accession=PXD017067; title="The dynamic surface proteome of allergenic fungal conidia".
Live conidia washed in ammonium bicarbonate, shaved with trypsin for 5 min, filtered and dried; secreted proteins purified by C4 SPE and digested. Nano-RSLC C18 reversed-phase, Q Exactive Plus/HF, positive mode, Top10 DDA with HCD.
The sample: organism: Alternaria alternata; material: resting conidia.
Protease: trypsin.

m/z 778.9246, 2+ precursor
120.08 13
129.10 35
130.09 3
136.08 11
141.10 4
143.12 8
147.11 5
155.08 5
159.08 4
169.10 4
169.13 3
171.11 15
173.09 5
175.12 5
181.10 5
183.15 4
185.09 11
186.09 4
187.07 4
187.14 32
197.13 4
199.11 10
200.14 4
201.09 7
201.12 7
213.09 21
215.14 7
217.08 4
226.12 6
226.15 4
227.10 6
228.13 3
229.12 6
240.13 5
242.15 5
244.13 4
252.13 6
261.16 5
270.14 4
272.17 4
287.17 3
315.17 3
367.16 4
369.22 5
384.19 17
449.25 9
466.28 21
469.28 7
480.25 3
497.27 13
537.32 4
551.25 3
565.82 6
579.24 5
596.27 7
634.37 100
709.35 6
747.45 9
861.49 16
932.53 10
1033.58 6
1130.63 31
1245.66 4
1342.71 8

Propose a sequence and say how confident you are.
TIPDPTANIPAPPPR, probability 0.99

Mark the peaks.
175.12 → y(1)
272.17 → y(2)
369.22 → y(3)
466.28 → y(4)
537.32 → y(5)
634.37 → y(6)
747.45 → y(7)
861.49 → y(8)
932.53 → y(9)
1033.58 → y(10)
1130.63 → y(11)
565.82 → y(11)++
1245.66 → y(12)
1342.71 → y(13)
215.14 → b(2)
449.25 → y(4)-NH3
197.13 → b(2)-H2O
187.14 → a(2)
141.10 → int PA-CO
155.08 → int TA-H2O
169.10 → int PA
171.11 → int PT-CO
173.09 → int TA
181.10 → int PT-H2O
185.09 → int PD-CO
186.09 → int AN
199.11 → int PT
200.14 → int NI-CO
213.09 → int PD
228.13 → int NI
252.13 → int PTA-H2O
270.14 → int PTA
384.19 → int PTAN
497.27 → int PTANI
596.27 → int PDPTAN

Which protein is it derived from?
SEP-domain-containing protein (AA0117_g2684, A0A177DSS0, Alternaria alternata), residues 220 to 234.

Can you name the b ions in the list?
b2.